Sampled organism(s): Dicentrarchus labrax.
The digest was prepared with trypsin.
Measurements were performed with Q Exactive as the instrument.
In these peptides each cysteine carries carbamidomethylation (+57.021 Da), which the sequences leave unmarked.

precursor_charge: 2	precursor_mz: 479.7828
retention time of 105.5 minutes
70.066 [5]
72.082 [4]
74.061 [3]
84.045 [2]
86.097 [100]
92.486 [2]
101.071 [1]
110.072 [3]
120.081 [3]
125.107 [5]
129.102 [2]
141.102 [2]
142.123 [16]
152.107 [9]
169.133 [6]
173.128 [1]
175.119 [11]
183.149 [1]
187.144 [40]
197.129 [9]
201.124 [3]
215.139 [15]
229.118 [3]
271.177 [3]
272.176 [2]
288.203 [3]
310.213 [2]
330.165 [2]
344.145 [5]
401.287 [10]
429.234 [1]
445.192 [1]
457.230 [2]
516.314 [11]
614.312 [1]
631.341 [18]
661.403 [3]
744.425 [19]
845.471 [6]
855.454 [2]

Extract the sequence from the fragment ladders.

The precursor's neutral mass is 957.551 Da, given m/z 479.7828 and charge 2+.

The y ladder begins at 19.018 (water plus a proton) and is read from the C-terminus:
y1 175.119: +156.101 = R
y2 288.203: +113.084 = L/I
y3 401.287: +113.084 = L/I
y4 516.314: +115.027 = D
y5 631.341: +115.027 = D
y6 744.425: +113.084 = L/I
y7 845.471: +101.046 = T
How far from the last y ion to MH+? 113.09 = L/I

Peptide matched to the spectrum: LTLDDIIR, computed mass 957.549 Da. The masses do not tell L from I, so that choice is not read from the ladders.

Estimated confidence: 98%
Interpreted peaks: 74.061 (immonium T), 86.097 (immonium L/I), 175.119 (y(1)), 187.144 (a(2)), 197.129 (b(2)-H2O), 201.124 (internal-LD-CO), 215.139 (b(2)), 229.118 (internal-LD), 271.177 (y(2)-NH3), 288.203 (y(2)), 310.213 (b(3)-H2O), 330.165 (internal-TLD), 344.145 (internal-LDD), 401.287 (y(3)), 445.192 (internal-TLDD), 457.230 (internal-LDDI), 516.314 (y(4)), 614.312 (y(5)-NH3), 631.341 (y(5)), 744.425 (y(6)), 845.471 (y(7))